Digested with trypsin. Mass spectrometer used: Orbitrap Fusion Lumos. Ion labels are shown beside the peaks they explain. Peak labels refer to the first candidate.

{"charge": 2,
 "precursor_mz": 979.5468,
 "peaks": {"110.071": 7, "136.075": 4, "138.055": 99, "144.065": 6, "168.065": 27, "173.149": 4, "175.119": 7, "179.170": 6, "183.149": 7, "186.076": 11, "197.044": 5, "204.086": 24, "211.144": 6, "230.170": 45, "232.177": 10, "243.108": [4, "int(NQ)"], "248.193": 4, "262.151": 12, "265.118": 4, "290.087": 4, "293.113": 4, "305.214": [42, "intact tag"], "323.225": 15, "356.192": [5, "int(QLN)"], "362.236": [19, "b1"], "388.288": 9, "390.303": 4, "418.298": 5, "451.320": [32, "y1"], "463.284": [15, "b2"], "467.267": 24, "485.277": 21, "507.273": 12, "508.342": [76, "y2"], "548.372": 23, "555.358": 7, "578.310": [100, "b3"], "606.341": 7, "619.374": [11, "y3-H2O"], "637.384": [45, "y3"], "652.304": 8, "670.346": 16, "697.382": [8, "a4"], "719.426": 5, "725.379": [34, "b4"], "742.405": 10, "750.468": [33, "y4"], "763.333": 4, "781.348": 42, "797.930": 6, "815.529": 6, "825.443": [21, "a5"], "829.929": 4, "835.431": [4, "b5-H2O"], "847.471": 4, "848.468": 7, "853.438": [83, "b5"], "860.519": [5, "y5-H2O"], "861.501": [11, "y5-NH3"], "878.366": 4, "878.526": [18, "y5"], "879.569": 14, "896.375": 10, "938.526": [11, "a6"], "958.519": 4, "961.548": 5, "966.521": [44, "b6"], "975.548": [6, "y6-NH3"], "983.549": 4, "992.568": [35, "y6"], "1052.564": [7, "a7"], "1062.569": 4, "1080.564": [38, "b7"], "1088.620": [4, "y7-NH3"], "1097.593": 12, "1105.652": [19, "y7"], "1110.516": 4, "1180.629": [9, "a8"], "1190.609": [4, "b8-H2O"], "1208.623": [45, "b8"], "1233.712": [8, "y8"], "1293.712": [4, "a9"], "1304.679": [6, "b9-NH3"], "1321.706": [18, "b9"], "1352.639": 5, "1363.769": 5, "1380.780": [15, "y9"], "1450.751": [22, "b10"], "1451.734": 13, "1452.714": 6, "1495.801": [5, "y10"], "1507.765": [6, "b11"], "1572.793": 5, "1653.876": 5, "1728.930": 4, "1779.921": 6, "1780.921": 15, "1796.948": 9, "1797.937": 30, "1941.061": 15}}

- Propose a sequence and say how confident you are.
  [+304.2071]-GTDFQLNQLEGK[+304.2071], 99%

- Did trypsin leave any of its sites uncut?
  Missed sites: 0.

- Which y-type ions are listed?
  y1, y2, y3, y4, y5, y6, y7, y8, y9 and y10.

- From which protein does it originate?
  Serotransferrin (Tf, Q921I1), residues 123 to 134; the same sequence is also encoded elsewhere (other genes: 1).

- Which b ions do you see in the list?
  b1, b2, b3, b4, b5, b6, b7, b8, b9, b10 and b11.